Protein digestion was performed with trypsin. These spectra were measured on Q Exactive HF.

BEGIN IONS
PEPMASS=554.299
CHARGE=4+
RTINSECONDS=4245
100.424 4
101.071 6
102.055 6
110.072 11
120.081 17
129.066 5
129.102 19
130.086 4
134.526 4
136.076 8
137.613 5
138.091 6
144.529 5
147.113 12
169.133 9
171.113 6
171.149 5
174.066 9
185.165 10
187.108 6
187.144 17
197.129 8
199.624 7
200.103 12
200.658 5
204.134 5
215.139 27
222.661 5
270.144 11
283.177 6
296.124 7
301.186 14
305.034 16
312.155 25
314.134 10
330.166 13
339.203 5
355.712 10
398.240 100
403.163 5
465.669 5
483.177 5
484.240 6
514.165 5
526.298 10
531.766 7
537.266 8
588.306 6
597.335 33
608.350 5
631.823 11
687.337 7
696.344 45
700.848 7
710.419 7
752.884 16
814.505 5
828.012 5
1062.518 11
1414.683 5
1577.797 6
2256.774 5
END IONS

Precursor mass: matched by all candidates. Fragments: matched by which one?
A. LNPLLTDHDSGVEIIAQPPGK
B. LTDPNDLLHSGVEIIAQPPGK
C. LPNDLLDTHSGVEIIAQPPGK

Option B.

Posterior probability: 99%
Peaks accounted for: 101.071 (immonium Q), 102.055 (immonium E), 110.072 (immonium H), 129.102 (y1-H2O), 130.086 (y1-NH3), 147.113 (y1), 187.108 (y2-NH3), 187.144 (a2), 197.129 (b2-H2O), 199.624 (y4 2+), 200.103 (int AQ), 204.134 (y2), 215.139 (b2), 283.177 (y3-H2O), 296.124 (int TDP-H2O), 301.186 (y3), 312.155 (b3-H2O), 314.134 (int TDP), 330.166 (b3), 355.712 (y7 2+), 398.240 (y4), 526.298 (y5), 597.335 (y6), 631.823 (b12 2+), 687.337 (b13-H2O 2+), 696.344 (b13 2+), 710.419 (y7), 752.884 (b14 2+)